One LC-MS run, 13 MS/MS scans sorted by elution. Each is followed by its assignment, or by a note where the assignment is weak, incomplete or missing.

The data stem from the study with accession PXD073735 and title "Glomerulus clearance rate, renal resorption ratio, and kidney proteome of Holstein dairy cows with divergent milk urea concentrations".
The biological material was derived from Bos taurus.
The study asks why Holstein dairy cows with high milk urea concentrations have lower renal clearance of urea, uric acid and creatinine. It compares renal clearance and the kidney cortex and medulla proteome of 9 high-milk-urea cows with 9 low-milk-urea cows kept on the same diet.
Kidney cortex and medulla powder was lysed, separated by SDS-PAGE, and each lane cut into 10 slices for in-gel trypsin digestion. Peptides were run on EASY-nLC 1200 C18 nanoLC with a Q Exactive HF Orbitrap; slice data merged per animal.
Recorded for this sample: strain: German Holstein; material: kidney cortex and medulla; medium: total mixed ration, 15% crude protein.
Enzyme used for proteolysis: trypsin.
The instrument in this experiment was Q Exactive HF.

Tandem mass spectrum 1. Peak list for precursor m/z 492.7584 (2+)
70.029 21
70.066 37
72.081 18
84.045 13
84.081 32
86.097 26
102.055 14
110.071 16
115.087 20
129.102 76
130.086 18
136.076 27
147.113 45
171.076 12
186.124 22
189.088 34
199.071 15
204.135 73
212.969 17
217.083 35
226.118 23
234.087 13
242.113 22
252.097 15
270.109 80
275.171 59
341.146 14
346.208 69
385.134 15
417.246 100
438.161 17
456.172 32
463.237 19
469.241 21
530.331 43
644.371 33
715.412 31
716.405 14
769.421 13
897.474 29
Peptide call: SE[-18.0106]AANLAAAGK (0.40); alternatively S[-18.0106]EAANLAAAGK (0.40); alternatively something unlisted (0.20)
Precursor neutral mass: 983.502 Da
Fragment assignments (first sequence):
- 84.08: imm. K-NH3
- 86.10: imm. L/I
- 129.10: y(1)-H2O
- 130.09: y(1)-NH3
- 147.11: y(1)
- 171.08: a(2)
- 186.12: y(2)-H2O
- 199.07: b(2)
- 204.14: y(2)
- 242.11: a(3)
- 252.10: b(3)-H2O
- 270.11: b(3)
- 275.17: y(3)
- 341.15: b(4)
- 346.21: y(4)
- 417.25: y(5)
- 438.16: b(5)-NH3
- 530.33: y(6)
- 644.37: y(7)
- 715.41: y(8)
- 769.42: y(9)-NH3
- 897.47: y(10)

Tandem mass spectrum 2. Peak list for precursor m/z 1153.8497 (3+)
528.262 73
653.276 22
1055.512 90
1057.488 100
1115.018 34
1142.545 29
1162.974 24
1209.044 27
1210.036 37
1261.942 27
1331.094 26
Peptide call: EVAENQQNQTSDPEEEKGSQSSPPAESQSSPR via the M+2 peak (0.55); alternatively something unlisted (0.45)
Precursor neutral mass: 3458.527 Da (M+2 peak)
Fragment assignments:
- 528.26: y(10)^2+
- 1055.51: y(10)
- 1057.49: y(20)^2+
- 1142.55: y(11)
- 1209.04: y(23)^2+

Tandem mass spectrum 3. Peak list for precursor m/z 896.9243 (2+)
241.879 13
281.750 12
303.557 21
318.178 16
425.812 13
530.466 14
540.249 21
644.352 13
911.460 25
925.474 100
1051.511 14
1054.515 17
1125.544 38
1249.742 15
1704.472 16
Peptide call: AQEGPGQAEPPAAAAEE[+14.0157]R (0.30); alternatively AQEGPGQAEPPAAAAE[+14.0157]ER (0.10); alternatively something unlisted (0.60)
Precursor neutral mass: 1791.834 Da
Fragment assignments (first sequence):
- 318.18: y(2)
- 540.25: b(6)
- 925.47: y(9)
- 1054.52: y(10)
- 1125.54: y(11)

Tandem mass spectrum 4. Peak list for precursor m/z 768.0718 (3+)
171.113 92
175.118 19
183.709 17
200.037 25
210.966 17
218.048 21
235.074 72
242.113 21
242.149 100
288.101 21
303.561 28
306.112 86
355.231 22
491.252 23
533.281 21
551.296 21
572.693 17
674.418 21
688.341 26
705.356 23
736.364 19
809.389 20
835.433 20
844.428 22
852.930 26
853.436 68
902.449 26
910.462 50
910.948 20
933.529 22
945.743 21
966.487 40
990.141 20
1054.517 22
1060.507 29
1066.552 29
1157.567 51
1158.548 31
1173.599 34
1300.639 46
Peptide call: AVALQNPQAHVIENLH[+15.9949]AAAYR (0.35); alternatively something unlisted (0.65)
Precursor neutral mass: 2301.194 Da
Fragment assignments:
- 171.11: b(2)
- 175.12: y(1)
- 242.15: b(3)
- 355.23: b(4)
- 533.28: PQAHV internal
- 551.30: y(5)
- 705.36: y(12)^2+
- 844.43: y(15)-H2O^2+
- 853.44: y(15)^2+
- 910.46: y(16)^2+
- 1060.51: y(9)
- 1066.55: y(19)^2+
- 1173.60: y(10)

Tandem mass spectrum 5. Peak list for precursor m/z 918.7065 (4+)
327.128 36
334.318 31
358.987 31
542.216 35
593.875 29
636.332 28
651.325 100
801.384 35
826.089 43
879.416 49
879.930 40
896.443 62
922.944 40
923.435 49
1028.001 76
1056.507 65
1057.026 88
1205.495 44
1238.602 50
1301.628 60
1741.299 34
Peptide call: IQIPNDSQPDSPGPLGPISGVGGGEPGSQSEDNALKR via the M+1 peak (0.60); alternatively something unlisted (0.40)
Precursor neutral mass: 3670.797 Da (M+1 peak)
Fragment assignments:
- 327.13: PND internal
- 542.22: PNDSQ internal
- 651.33: y(12)^2+
- 801.38: y(16)^2+
- 826.09: y(26)^3+
- 879.42: y(18)^2+
- 896.44: b(8)
- 922.94: y(19)^2+
- 1028.00: y(21)^2+
- 1056.51: y(22)^2+
- 1238.60: y(26)^2+
- 1301.63: y(12)

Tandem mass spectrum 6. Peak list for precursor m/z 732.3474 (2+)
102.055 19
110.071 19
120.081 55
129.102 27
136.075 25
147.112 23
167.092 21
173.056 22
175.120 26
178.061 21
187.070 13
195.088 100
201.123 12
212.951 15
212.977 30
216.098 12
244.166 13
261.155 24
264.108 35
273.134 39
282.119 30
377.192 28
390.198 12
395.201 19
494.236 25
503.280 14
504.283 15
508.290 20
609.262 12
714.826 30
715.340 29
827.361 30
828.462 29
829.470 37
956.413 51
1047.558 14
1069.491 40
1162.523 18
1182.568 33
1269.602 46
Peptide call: GHSLIEAFDTW[+31.9898]R (0.90)
PTMs: dioxidation on W11
Chemical formula: C65H94N18O21
Theoretical neutral mass: 1462.6841 Da
Precursor mass error: -2.6 ppm
Explained intensity: 57%
Protein's organism: Bos taurus
Precursor neutral mass: 1462.680 Da
Fragment assignments:
- 102.06: imm. E
- 110.07: imm. H
- 120.08: imm. F
- 167.09: a(2)
- 175.12: y(1)
- 195.09: b(2)
- 201.12: SL internal
- 264.11: b(3)-H2O
- 282.12: b(3)
- 377.19: b(4)-H2O
- 395.20: b(4)
- 494.24: y(3)
- 508.29: b(5)
- 609.26: y(4)
- 827.36: y(6)
- 956.41: y(7)
- 1069.49: y(8)
- 1182.57: y(9)
- 1269.60: y(10)

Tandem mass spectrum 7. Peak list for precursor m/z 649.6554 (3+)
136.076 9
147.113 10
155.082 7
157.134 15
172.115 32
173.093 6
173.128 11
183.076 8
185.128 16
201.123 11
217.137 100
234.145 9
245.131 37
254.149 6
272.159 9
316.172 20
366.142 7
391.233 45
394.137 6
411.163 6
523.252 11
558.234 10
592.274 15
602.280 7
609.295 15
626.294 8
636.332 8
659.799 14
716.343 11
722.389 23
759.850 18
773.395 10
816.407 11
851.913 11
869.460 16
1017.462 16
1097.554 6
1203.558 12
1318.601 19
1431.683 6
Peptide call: MIALSIDSVEDHLAW[+31.9898]SK (0.90)
PTMs: dioxidation on W15
Chemical formula: C85H135N21O29S
Theoretical neutral mass: 1945.9455 Da
Precursor mass error: -0.6 ppm
Explained intensity: 64%
Precursor neutral mass: 1945.944 Da
Fragment assignments:
- 147.11: y(1)
- 157.13: IA-CO internal
- 173.13: LS-CO internal
- 185.13: IA internal
- 201.12: LS internal
- 217.14: a(2)
- 234.15: y(2)
- 245.13: b(2)
- 254.15: ALS-H2O internal
- 272.16: ALS internal
- 316.17: b(3)
- 523.25: y(4)
- 602.28: y(10)^2+
- 636.33: y(5)
- 659.80: y(11)^2+
- 716.34: y(12)^2+
- 759.85: y(13)^2+
- 773.40: y(6)
- 816.41: y(14)^2+
- 851.91: y(15)^2+
- 1017.46: y(8)
- 1203.56: y(10)
- 1318.60: y(11)
- 1431.68: y(12)

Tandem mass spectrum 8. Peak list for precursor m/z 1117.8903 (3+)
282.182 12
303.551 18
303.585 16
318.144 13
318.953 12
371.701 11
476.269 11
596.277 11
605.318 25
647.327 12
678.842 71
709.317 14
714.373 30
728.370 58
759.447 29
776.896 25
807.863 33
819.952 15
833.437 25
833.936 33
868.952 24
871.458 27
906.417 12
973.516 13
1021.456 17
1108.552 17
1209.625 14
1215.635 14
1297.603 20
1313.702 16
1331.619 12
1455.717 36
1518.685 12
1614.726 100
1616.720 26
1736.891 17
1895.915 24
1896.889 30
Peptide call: VLIYNRPHTDM[+15.9949]VPLAPGYYLDWDEELSK via the M+1 peak (0.85); alternatively something unlisted (0.15)
PTMs: oxidation on M11
Chemical formula: C154H228N36O46S
Theoretical neutral mass: 3349.6329 Da
Explained intensity: 68%
Protein's organism: Bos taurus
Precursor neutral mass: 3350.649 Da (M+1 peak)
Fragment assignments:
- 282.18: PLA internal
- 318.14: PGY internal
- 476.27: y(4)
- 605.32: y(5)
- 678.84: b(11)^2+
- 709.32: PGYYLD internal
- 728.37: b(12)^2+
- 759.45: b(6)
- 776.90: b(13)^2+
- 807.86: y(13)^2+
- 833.44: b(14)^2+
- 833.94: b(14)^2+ M+1
- 868.95: b(15)^2+
- 906.42: y(7)
- 1021.46: y(8)
- 1209.63: b(10)
- 1297.60: y(10)
- 1455.72: b(12)
- 1614.73: y(13)
- 1736.89: b(15)
- 1895.92: y(16)

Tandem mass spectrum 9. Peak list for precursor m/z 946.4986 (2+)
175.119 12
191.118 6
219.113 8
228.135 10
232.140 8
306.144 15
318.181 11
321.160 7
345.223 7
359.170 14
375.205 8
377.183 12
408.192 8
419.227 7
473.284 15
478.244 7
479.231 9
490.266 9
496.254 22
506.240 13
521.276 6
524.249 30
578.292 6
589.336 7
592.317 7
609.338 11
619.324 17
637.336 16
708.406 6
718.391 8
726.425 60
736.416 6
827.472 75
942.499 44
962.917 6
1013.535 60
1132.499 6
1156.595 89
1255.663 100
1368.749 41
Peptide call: AFTGFIVE[+14.0157]ADTPGVQIGR (0.90)
PTMs: methylation on E8
Chemical formula: C86H134N22O26
Theoretical neutral mass: 1890.9840 Da
Precursor mass error: -0.7 ppm
Explained intensity: 88%
Protein's organism: Bos taurus
Precursor neutral mass: 1890.983 Da
Fragment assignments:
- 175.12: y(1)
- 191.12: a(2)
- 219.11: b(2)
- 228.14: VQ internal
- 232.14: y(2)
- 306.14: FTG internal
- 318.18: GFI internal
- 345.22: y(3)
- 359.17: b(4)-H2O
- 377.18: b(4)
- 419.23: TGFI internal
- 473.28: y(4)
- 496.25: a(5)
- 506.24: b(5)-H2O
- 524.25: b(5)
- 609.34: a(6)
- 619.32: b(6)-H2O
- 637.34: b(6)
- 718.39: b(7)-H2O
- 726.43: y(7)
- 827.47: y(8)
- 942.50: y(9)
- 1013.54: y(10)
- 1156.60: y(11)
- 1255.66: y(12)
- 1368.75: y(13)

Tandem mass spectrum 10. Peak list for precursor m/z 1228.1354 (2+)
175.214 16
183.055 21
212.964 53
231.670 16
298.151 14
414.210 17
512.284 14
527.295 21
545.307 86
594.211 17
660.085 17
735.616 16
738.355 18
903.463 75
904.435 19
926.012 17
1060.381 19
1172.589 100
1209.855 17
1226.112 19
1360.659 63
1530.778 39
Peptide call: GLWGLVNNAGISTPTAPNEW[+15.9949]LTK (0.35); alternatively GLWGLVNNAGISTPTAP[+15.9949]NEWLTK (0.05); alternatively something unlisted (0.60)
Precursor neutral mass: 2454.256 Da
Fragment assignments (first sequence):
- 414.21: b(4)
- 527.30: b(5)
- 545.31: y(4)-H2O
- 903.46: y(7)
- 1172.59: y(10)
- 1360.66: y(12)
- 1530.78: y(14)

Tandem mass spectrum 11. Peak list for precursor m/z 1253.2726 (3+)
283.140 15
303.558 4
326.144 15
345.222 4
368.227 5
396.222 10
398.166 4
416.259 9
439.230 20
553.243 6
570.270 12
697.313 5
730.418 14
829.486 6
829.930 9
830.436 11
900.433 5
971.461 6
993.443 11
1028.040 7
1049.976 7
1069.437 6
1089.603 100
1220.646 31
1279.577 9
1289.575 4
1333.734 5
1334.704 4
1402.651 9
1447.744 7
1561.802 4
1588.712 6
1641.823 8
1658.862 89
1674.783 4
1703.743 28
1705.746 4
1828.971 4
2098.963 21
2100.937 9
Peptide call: YFNPIGAHASGC[+71.0371]IGEDPQGIPNNLMPYVSQVAIGR via the M+1 peak (0.80); alternatively YFNPIGAHASGC[+71.0371]IGEDPQ[+0.9840]GIPNNLMPYVSQVAIGR (0.05)
Protein's organism: Bos taurus
Precursor neutral mass: 3756.796 Da (M+1 peak)
Fragment assignments (first sequence):
- 283.14: a(2)
- 326.14: PNN internal
- 345.22: y(3)
- 396.22: PQGI internal
- 398.17: DPQG internal
- 416.26: y(4)
- 439.23: IPNN internal
- 570.27: PNNLM internal
- 730.42: y(7)
- 829.49: y(8)
- 829.93: y(15)^2+
- 830.44: y(15)^2+ M+1
- 900.43: b(8)
- 971.46: b(9)
- 993.44: b(19)^2+
- 1049.98: b(20)^2+
- 1089.60: y(10)
- 1220.65: y(11)
- 1289.58: b(12)
- 1333.73: y(12)
- 1402.65: b(13)
- 1447.74: y(13)
- 1561.80: y(14)
- 1588.71: b(15)
- 1641.82: y(15)-NH3
- 1658.86: y(15)
- 1703.74: b(16)
- 1828.97: y(17)
- 2098.96: b(20)

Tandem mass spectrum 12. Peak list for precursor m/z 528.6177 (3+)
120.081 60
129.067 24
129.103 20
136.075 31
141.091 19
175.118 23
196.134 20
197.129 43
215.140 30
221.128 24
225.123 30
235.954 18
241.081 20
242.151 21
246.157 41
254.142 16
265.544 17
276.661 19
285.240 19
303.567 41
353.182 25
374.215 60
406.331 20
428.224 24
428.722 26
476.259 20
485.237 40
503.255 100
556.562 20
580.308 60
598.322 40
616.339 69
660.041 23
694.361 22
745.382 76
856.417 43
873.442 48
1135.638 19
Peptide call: ELQNLIQELQ[+0.9840]QAR (0.95)
PTMs: deamidation on Q10
Chemical formula: C67H114N20O24
Theoretical neutral mass: 1582.8315 Da
Precursor mass error: -0.1 ppm
Explained intensity: 59%
Protein's organism: Bos taurus
Precursor neutral mass: 1582.831 Da
Fragment assignments:
- 175.12: y(1)
- 215.14: a(2)
- 225.12: b(2)-H2O
- 242.15: LQ internal
- 246.16: y(2)
- 353.18: b(3)-H2O
- 374.22: y(3)
- 428.22: y(7)-H2O^2+
- 428.72: y(7)-H2O^2+ M+1
- 485.24: b(4)
- 503.26: y(4)
- 580.31: b(5)-H2O
- 598.32: b(5)
- 616.34: y(5)
- 745.38: y(6)
- 856.42: y(7)-NH3
- 873.44: y(7)

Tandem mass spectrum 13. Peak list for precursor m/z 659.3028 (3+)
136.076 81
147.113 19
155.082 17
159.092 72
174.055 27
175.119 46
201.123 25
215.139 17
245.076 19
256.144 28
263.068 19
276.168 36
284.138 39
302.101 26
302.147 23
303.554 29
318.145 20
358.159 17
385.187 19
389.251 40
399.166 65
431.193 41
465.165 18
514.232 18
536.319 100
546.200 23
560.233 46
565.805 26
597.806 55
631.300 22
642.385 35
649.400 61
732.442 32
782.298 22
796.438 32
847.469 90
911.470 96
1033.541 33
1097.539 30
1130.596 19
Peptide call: VW[+31.9898]DEGYPWDM[+15.9949]LFITR (0.90)
PTMs: dioxidation on W2 and oxidation on M10
Chemical formula: C92H126N20O27S
Theoretical neutral mass: 1974.8822 Da
Precursor mass error: +2.2 ppm
Explained intensity: 75%
Protein's organism: Bos taurus
Precursor neutral mass: 1974.887 Da
Fragment assignments:
- 136.08: imm. Y
- 159.09: imm. W
- 175.12: y(1)
- 215.14: IT internal
- 245.08: DE internal
- 256.14: PW-CO internal
- 263.07: DM[+15.9949] internal
- 276.17: y(2)
- 284.14: PW internal
- 318.15: b(2)
- 389.25: y(3)
- 399.17: PWD internal
- 465.17: DEGY internal
- 536.32: y(4)
- 546.20: PWDM[+15.9949] internal
- 565.81: y(9)-CH4SO^2+
- 597.81: y(9)^2+
- 649.40: y(5)
- 732.44: y(6)-CH4SO
- 782.30: b(6)
- 796.44: y(6)
- 847.47: y(7)-CH4SO
- 911.47: y(7)
- 1033.54: y(8)-CH4SO
- 1097.54: y(8)
- 1130.60: y(9)-CH4SO